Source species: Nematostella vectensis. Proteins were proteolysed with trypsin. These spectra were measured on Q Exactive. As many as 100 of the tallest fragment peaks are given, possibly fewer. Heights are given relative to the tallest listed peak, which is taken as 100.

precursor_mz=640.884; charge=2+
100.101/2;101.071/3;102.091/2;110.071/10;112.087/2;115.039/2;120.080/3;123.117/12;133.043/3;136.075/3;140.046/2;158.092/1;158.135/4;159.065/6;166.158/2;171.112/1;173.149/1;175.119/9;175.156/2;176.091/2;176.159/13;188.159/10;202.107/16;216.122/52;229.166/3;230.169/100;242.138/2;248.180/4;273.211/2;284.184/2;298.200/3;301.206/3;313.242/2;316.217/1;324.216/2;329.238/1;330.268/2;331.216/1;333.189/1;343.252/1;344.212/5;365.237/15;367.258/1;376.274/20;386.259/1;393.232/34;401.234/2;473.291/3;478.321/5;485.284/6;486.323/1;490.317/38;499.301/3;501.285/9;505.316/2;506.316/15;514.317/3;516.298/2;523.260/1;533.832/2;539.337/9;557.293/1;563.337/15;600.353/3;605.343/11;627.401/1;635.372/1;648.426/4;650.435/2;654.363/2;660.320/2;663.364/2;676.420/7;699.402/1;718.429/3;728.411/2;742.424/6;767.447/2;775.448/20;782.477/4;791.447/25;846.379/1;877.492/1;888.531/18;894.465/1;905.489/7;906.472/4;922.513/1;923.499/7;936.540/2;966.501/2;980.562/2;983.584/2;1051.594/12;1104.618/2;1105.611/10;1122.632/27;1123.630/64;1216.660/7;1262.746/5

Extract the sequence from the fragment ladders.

Taking the precursor at m/z 640.884 with its charge of 2+, we get a neutral mass of 1279.753 Da.

With water plus a proton (19.018) as the starting point, the y ladder from the C-terminus reads:
y1 376.274: +357.256 = K(+229.16)
y2 490.317: +114.043 = N
y3 605.343: +115.026 = D
y4 718.429: +113.086 = L/I
y5 775.448: +57.019 = G
y6 888.531: +113.083 = L/I
MH+ minus the last y ion: 392.23 = Y with the terminal +229.16

b series, N-terminal end first, starting from the mass of a proton (1.007):
b1 393.232: +392.225 = Y with the terminal +229.16
b2 506.316: +113.084 = L/I
b3 563.337: +57.021 = G
b4 676.420: +113.083 = L/I
b5 791.447: +115.027 = D
b6 905.489: +114.042 = N
From: last b ion; to: whole peptide (MH+ - H2O); difference: 357.26 = K(+229.16)

We match the spectrum to [TMT6plex]-YLGIDNK[TMT6plex], calculated mass 1279.754 Da. Note that the steps do not separate L from I.

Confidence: 99%
Peaks accounted for: {"immonium Y": 136.075, "whole tag": 230.169, "a(1)": 365.237, "y(1)": 376.274, "b(1)": 393.232, "y(2)-17": 473.291, "a(2)": 478.321, "y(2)": 490.317, "b(2)": 506.316, "b(3)": 563.337, "y(3)": 605.343, "a(4)": 648.426, "b(4)": 676.420, "y(4)": 718.429, "y(5)": 775.448, "b(5)": 791.447, "a(6)": 877.492, "y(6)": 888.531, "b(6)": 905.489}